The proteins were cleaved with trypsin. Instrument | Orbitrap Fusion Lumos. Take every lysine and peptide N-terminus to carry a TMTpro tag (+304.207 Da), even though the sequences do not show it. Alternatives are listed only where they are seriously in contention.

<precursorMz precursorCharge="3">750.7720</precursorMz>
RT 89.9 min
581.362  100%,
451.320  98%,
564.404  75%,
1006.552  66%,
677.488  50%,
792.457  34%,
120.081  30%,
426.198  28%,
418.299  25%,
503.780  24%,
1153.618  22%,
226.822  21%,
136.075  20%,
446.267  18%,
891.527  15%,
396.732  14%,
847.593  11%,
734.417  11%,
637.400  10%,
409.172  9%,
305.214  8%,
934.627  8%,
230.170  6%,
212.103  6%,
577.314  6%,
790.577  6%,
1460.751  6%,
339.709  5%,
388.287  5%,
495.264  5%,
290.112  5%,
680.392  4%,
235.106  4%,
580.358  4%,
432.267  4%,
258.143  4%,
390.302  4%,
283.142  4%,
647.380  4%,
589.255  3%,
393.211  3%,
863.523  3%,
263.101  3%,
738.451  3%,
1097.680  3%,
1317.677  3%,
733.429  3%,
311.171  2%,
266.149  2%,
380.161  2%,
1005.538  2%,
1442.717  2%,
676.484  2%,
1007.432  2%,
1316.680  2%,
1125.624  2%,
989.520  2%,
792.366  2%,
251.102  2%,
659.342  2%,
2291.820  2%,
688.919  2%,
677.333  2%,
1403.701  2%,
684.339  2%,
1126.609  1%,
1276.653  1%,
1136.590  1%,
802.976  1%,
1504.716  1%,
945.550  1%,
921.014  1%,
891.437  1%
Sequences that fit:
1. LYPNVDFYSGIILK | 0.99
PTMs: only the fixed ones; Elemental formula: C96[13C]14H170N18[15N]4O27; Calculated mass: 2249.2957 Da; Precursor error: -0.7 ppm; Intensity explained: 76%; Neutral mass: 2249.294 Da; Residues the ladder does not order: P3-N4
Fragment assignments: 451.320 y1, 564.404 y2, 677.488 y3, 790.577 y4, 847.593 y5, 934.627 y6, 1097.680 y7, 680.392 y9 2+, 418.299 b1, 581.362 b2, 792.457 b4, 891.527 b5, 1006.552 b6, 1153.618 b7, 1316.680 b8, 1460.751 b10, 989.520 b6-NH3, 1136.590 b7-NH3, 1442.717 b10-H2O, 390.302 a1, 1125.624 a7, 212.103 int PN, 235.106 int DF-CO, 251.102 int YS, 258.143 int SGI, 263.101 int DF, 311.171 int PNV, 426.198 int PNVD, 120.081 imm. F, 136.075 imm. Y, 305.214 tag ion, 1317.677 b8 isotope